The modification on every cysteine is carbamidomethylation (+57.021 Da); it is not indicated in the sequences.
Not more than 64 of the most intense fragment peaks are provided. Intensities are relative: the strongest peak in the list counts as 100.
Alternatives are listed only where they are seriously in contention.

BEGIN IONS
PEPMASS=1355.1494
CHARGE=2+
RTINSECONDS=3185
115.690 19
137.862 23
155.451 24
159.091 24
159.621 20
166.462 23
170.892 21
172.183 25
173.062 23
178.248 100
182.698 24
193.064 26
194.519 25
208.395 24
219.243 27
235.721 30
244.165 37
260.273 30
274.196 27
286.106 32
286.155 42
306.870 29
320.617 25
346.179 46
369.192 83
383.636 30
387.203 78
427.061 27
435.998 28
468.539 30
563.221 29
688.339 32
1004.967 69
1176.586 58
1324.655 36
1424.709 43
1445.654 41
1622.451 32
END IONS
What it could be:
* WVTIMAPGGDQETFGTEGGVLSTMPK: 60%
Peak labels: 159.091 Imm-W; 244.165 y(2); 286.155 b(2); 346.179 int. TIM; 369.192 b(3)-H2O; 387.203 b(3); 1176.586 y(12); 1424.709 y(14)

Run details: Species sampled: Prevotella intermedia ATCC 25611 = DSM 20706. Recorded for this sample: strain: ATCC 25611. Digested with trypsin. Instrument of acquisition: Orbitrap Fusion Lumos.